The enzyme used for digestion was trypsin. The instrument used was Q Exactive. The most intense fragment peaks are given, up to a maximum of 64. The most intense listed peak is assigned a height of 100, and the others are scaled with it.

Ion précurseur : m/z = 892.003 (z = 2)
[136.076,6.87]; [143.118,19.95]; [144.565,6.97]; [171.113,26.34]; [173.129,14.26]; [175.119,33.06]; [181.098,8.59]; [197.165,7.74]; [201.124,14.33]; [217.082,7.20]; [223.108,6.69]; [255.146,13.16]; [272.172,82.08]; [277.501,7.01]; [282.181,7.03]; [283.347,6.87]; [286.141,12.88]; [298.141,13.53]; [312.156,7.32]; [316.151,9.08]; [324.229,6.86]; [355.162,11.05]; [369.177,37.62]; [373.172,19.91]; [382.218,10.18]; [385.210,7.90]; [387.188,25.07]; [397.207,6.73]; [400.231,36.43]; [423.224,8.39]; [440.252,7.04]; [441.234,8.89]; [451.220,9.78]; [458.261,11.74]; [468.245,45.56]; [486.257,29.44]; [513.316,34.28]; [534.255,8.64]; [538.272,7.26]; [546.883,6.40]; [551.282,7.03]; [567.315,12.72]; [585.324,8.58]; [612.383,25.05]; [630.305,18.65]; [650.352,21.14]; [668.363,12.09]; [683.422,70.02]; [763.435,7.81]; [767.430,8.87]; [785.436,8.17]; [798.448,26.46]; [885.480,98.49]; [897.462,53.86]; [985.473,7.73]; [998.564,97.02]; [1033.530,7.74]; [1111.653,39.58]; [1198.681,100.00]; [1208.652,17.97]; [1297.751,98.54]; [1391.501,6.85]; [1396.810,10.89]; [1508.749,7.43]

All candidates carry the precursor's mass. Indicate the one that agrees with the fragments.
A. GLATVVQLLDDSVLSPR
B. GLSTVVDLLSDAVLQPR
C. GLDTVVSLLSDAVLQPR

Select C (GLDTVVSLLSDAVLQPR).

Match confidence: 99%
Interpreted peaks: 1198.681 y11, 1297.751 y12, 885.480 y8, 998.564 y9, 272.172 y2, 683.422 y6, 468.245 b5-H2O, 1111.653 y10, 369.177 b4-H2O, 400.231 y3, 513.316 y4, 175.119 y1, 486.257 b5, 798.448 y7, 171.113 b2, 387.188 b4, 612.383 y5, 143.118 a2, 373.172 int SDAV, 201.124 int TV, 173.129 int TV-CO, 298.141 int DTV-H2O, 255.146 y2-NH3, 286.141 b3, 567.315 b6-H2O, 458.261 a5, 1396.810 y13, 382.218 y3-H2O, 316.151 int DTV, 767.430 b8-H2O, 585.324 b6, 785.436 b8, 217.082 int DT